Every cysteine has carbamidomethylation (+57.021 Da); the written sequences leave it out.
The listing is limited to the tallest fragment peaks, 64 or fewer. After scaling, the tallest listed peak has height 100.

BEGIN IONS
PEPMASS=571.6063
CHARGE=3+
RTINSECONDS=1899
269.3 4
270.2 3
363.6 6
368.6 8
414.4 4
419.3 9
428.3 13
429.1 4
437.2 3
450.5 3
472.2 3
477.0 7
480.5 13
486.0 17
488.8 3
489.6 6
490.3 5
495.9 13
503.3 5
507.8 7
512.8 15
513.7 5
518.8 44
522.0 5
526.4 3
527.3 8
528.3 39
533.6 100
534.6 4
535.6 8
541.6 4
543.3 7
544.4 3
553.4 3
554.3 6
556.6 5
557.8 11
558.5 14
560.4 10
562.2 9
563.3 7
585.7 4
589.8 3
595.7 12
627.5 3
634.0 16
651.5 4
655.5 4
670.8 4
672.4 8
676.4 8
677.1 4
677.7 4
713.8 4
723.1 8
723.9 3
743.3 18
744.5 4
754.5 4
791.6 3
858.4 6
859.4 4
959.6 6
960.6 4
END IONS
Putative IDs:
#1 DGTRKPVTDAENCHL	near certain, 99%
Mods: only the fixed ones; Chemical formula: C69H113N23O26S; Share of listed intensity explained: 46%; Bonds covered: 10 of 14
Ions assigned:
y14^3: 533.6
b14^3: 528.3
y6: 743.3
b9^2: 486.0
b5: 558.5
b8^2: 428.3
y8^2: 480.5
b8-H2O^2: 419.3
b13^2: 723.1
y5: 672.4
y4: 543.3
y7: 858.4
y2: 269.3
b7: 754.5
b6: 655.5
y7+i: 859.4

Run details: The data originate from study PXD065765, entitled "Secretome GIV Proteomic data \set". The sample comes from Grouper iridovirus. Conditions of this sample: strain: grouper kidney (GK) cell line; material: culture supernatant (secretome); treatment: Grouper iridovirus infection; dose: MOI 0.1; time: 24 hours post infection; extract: 0.1 µm filtered, 3 kDa concentrated supernatant proteins. Peptides were generated by digestion with trypsin. Instrument used: LTQ Orbitrap Velos. Fragmentation used: CID. Fragment tolerance: 0.5 m/z.